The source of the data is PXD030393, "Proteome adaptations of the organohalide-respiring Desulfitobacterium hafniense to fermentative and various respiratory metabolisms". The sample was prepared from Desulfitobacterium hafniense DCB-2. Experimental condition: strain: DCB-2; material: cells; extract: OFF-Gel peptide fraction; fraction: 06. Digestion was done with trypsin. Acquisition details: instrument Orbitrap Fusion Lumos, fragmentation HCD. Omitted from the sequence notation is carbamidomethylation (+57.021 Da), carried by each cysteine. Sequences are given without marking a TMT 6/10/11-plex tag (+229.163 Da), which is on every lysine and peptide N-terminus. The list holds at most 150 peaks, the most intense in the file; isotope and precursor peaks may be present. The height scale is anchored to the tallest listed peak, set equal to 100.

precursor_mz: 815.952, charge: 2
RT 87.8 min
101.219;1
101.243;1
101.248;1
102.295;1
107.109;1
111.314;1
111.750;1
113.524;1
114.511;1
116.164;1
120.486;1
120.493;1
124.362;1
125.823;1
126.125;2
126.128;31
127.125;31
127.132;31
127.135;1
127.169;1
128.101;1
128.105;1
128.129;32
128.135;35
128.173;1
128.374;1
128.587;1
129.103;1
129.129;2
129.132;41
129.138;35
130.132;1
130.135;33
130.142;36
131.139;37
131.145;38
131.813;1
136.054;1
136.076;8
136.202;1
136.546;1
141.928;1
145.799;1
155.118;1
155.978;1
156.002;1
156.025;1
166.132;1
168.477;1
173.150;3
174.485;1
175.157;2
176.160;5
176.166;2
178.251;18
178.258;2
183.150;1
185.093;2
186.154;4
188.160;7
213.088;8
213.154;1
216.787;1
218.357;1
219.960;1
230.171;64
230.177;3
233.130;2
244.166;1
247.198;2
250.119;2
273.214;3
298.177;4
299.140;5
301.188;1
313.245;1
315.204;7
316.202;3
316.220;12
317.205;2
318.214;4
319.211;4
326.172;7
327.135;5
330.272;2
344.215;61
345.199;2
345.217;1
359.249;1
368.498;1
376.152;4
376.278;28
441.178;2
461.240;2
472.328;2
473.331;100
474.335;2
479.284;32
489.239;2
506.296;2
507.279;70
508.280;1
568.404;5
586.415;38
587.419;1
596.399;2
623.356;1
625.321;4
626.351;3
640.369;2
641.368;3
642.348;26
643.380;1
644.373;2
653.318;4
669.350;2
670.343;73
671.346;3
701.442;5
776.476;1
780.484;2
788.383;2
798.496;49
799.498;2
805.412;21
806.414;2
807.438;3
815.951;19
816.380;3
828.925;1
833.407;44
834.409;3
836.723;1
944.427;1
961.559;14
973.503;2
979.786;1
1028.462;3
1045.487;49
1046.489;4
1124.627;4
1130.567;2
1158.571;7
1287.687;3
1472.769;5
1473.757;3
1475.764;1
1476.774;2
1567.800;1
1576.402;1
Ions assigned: 126.13 [tag reporter] | 126.13 [tag reporter] | 127.13 [tag reporter] | 127.13 [tag reporter] | 127.14 [tag reporter] | 128.13 [tag reporter] | 128.14 [tag reporter] | 129.13 [tag reporter] | 129.13 [tag reporter] | 129.14 [tag reporter] | 130.13 [tag reporter] | 130.14 [tag reporter] | 130.14 [tag reporter] | 131.14 [tag reporter] | 131.15 [tag reporter] | 136.08 [imm Y] | 185.09 [internal-PD-CO] | 213.09 [internal-PD] | 230.17 [tag ion] | 299.14 [internal-YY-CO] | 316.22 [a1] | 326.17 [internal-PDL] | 327.14 [internal-YY] | 344.22 [b1] | 345.22 [b1 isotope] | 359.25 [y1-NH3] | 376.15 [internal-YPD] | 376.28 [y1] | 473.33 [y2] | 474.34 [y2 isotope] | 479.28 [a2] | 489.24 [internal-YPDL] | 507.28 [b2] | 508.28 [b2 isotope] | 568.40 [y3-H2O] | 586.42 [y3] | 587.42 [y3 isotope] | 642.35 [a3] | 653.32 [b3-NH3] | 670.34 [b3] | 671.35 [b3 isotope] | 701.44 [y4] | 780.48 [y5-H2O] | 798.50 [y5] | 799.50 [y5 isotope] | 805.41 [a4] | 806.41 [a4 isotope] | 807.44 [precursor-NH3++] | 815.95 [precursor++] | 833.41 [b4] | 834.41 [b4 isotope] | 961.56 [y6] | 1028.46 [b6-NH3] | 1045.49 [b6] | 1046.49 [b6 isotope] | 1124.63 [y7] | 1158.57 [b7] | 1287.69 [y8]
Candidate: NYYYPDLPK [0.99]
PTMs: only the fixed ones
Chemical formula: C73[13C]8H117N13[15N]2O20
Calculated monoisotopic mass: 1629.8808 Da
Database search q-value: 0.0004
From protein: Aspartyl/glutamyl-tRNA(Asn/Gln) amidotransferase subunit B (gatB, B8FXM2)
Protein positions: 81-89
Order not shown by the fragments: none